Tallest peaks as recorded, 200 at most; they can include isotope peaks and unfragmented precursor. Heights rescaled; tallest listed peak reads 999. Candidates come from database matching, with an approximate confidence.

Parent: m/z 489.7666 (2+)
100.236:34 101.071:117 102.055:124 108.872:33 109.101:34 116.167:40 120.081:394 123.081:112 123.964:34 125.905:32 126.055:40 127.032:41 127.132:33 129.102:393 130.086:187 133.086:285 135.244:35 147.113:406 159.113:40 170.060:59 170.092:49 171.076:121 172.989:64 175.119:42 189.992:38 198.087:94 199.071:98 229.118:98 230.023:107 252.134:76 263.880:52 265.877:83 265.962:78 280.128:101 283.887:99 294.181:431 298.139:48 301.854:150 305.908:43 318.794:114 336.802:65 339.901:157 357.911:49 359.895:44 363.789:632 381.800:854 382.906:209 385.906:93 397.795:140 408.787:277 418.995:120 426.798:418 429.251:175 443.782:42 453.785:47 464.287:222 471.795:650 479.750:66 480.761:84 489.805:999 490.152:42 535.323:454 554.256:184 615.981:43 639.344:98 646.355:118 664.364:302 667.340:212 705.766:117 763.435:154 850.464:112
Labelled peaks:
147.11 y1 +K
294.18 y2 +F
464.29 y4 +GL
535.32 y5 +A
664.36 y6 +E
763.44 y7 +V
850.46 y8 +S
129.10 y1-H2O
130.09 y1-NH3
646.36 y6-H2O
198.09 b2-H2O
199.07 b2-NH3
298.14 b3-NH3
554.26 b6-H2O
667.34 b7-H2O
101.07 a1
480.76 parent-H2O++
102.06 immonium E
120.08 immonium F
Suggested sequence: QSVEAGLFK
Conf.: high
Other contenders: none
Modifications: none | Monoisotopic mass: 977.5182 Da | Share of listed intensity explained: 36% | Bonds covered: 7 of 8 | Protein match: Ferredoxin-dependent glutamate synthase 2 (gltS, P55038) | Protein positions: 741-749 | Precursor neutral mass: 977.519 Da

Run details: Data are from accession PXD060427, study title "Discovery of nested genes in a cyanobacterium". Sampled organism(s): Synechocystis sp. PCC 6803. The study combined ribosome profiling and deep proteomics to identify nested genes in the cyanobacterium Synechocystis sp. PCC 6803. FLAG-tagged proteins, including nested-gene products and their host-gene products, with sfGFP-FLAG as control, were expressed from a rhamnose-inducible plasmid and subjected to anti-FLAG co-immunoprecipitation in triplicate. High-density culture, rhamnose induction 24 h, bead lysis, DDM solubilisation, anti-FLAG M2 co-IP, FLAG peptide elution; Lys-C/trypsin digestion, StageTip cleanup; EASY-nLC 1200 C18 36 min gradient, Q Exactive HF DDA top7 HCD. Conditions of this sample: strain: PCC 6803 wild type; material: cells; genotype: wild type carrying rhamnose-inducible FLAG-tagged protein plasmid; medium: CD medium, high-density cultivation; time: 24 h after rhamnose induction; extract: anti-FLAG co-immunoprecipitation eluate. Peptides were generated by digestion with trypsin. Note that the instrument was Q Exactive HF. Note that fragments of known charge are reported as if singly charged.